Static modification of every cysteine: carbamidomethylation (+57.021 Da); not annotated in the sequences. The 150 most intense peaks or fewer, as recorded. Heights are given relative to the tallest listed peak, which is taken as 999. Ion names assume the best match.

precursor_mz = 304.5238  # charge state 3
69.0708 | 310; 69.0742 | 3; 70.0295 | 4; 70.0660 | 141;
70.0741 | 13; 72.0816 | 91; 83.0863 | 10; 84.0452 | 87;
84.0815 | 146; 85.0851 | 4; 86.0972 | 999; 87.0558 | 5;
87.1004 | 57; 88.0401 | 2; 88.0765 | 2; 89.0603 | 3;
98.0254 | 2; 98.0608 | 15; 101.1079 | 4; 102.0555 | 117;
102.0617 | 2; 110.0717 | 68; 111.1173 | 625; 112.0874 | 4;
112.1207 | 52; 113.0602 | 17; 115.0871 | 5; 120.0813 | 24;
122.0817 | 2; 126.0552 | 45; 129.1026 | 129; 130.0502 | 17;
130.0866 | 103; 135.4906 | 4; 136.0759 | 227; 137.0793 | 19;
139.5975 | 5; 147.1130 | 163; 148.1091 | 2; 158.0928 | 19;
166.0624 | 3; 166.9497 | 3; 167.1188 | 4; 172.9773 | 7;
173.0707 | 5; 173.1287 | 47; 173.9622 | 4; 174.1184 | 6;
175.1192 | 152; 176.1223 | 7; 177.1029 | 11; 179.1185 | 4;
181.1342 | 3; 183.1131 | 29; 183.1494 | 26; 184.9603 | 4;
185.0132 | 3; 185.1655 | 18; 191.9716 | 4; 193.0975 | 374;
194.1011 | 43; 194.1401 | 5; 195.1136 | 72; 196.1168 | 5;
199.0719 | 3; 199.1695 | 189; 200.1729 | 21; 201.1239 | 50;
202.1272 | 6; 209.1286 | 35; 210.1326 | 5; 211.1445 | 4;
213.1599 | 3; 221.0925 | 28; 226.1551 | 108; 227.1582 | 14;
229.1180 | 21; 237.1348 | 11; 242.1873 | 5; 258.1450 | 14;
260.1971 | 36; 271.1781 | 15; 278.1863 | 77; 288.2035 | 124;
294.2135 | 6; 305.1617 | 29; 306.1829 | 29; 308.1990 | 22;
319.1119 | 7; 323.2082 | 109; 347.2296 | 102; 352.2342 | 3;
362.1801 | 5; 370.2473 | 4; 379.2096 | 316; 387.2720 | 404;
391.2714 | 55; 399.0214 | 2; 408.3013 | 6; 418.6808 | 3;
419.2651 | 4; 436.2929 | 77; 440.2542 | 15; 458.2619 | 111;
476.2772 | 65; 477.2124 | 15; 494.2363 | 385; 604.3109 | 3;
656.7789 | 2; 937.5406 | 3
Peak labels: [(147.1130, "y_1"), (260.1971, "y_2"), (347.2296, "y_3"), (174.1184, "y_3^2"), (476.2772, "y_4"), (226.1551, "b_2"), (323.2082, "b_3"), (436.2929, "b_4"), (129.1026, "y_1-H2O"), (130.0866, "y_1-NH3"), (242.1873, "y_2-H2O"), (458.2619, "y_4-H2O"), (209.1286, "b_2-NH3"), (306.1829, "b_3-NH3"), (419.2651, "b_4-NH3"), (101.1079, "a_1"), (308.1990, "internal-PPL"), (70.0660, "immonium P"), (84.0452, "immonium E-H2O"), (84.0815, "immonium K-NH3"), (86.0972, "immonium L/I"), (102.0555, "immonium E"), (85.0851, "immonium K-NH3 13C"), (87.1004, "immonium L/I 13C"), (210.1326, "b_2-NH3 13C"), (227.1582, "b_2 13C")]
Potential peptides:
- KPPLESLK (99%)
Modified residues: none
Chemical formula: C42H74N10O12
Monoisotopic mass: 910.5488 Da
Protein match: Phosphoglucosamine mutase (glmM, P25177)
Location: 383-390
Taxon: Helicobacter pylori
Order taken from the database: K1-P2

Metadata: The proteins underwent trypsin digestion.